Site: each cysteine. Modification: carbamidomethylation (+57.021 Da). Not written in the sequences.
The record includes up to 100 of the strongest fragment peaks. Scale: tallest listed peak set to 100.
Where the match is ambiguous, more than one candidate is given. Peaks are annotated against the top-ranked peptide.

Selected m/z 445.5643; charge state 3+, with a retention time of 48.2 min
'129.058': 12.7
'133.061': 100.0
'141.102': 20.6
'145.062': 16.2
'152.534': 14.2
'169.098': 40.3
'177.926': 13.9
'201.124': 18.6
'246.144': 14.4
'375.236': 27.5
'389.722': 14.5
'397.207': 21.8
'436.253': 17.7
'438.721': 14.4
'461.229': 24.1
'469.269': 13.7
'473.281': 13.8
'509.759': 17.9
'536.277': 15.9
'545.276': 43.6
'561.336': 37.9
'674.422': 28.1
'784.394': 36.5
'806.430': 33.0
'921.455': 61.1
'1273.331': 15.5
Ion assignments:
y1 +N 133.061
y2 +L 246.144
b7 784.394
b8 +H 921.455
b8 2+ 461.229
b9 2+ +P 509.759
b10 2+ +A 545.276
y4-NH3 397.207
a2 145.062
PA-CO internal 141.102
PA internal 169.098
Suggested sequence: DGQVRLDHPALN
Confidence: strong
Molecular formula: C56H91N19O19
Monoisotopic mass: 1333.6739 Da
Precursor error: -2.1 ppm
Intensity explained: 58%
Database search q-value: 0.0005
Measured neutral mass: 1333.671 Da

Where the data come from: The proteins were cleaved with Asp-N. Spectra from Orbitrap Exploris 480, fragmentation method HCD.